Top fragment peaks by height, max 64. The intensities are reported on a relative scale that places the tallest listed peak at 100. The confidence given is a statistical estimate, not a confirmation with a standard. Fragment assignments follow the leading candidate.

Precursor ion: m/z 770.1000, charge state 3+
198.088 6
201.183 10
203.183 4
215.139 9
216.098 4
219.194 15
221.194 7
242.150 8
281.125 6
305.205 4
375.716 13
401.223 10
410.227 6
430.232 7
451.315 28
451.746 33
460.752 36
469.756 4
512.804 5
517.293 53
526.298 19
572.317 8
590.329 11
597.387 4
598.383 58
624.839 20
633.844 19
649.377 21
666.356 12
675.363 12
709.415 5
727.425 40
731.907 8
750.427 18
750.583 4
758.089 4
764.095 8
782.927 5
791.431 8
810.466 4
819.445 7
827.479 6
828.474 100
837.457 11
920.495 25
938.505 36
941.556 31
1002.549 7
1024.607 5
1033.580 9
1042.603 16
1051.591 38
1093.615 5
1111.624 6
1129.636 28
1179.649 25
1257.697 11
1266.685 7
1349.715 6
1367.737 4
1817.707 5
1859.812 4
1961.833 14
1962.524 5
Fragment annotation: 198.088: internal QS-H2O, 215.139: internal TL, 216.098: internal QS, 242.150: internal LQ, 430.232: internal STLQ, 451.315: y1, 512.804: y6-H2O²⁺, 598.383: y2, 649.377: b4, 709.415: y3-H2O, 727.425: y3, 750.427: b5, 764.095: precursor-H2O³⁺, 810.466: y4-H2O, 819.445: b6-H2O, 828.474: y4, 837.457: b6, 920.495: b7-H2O, 938.505: b7, 941.556: y5, 1033.580: b8-H2O, 1042.603: y6, 1051.591: b8, 1111.624: y7-H2O, 1129.636: y7, 1179.649: b9, 1257.697: y8, 1266.685: b10, 1349.715: b11-H2O, 1367.737: b11
Ranked matches:
1. [iTRAQ8plex]-SGTVTSTLQSTLTEFK[iTRAQ8plex] [99%]
Modifications: an iTRAQ 8-plex tag on the N-terminus and an iTRAQ 8-plex tag on K16 | Monoisotopic mass: 2307.2783 Da | Cleavages seen: 12 of 15 | Measured neutral mass: 2307.278 Da | Stretches of unproven order: S1-V4

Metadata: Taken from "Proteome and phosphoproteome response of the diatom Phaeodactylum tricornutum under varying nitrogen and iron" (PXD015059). The material is from Phaeodactylum tricornutum. Instrument of acquisition: LTQ Orbitrap Velos.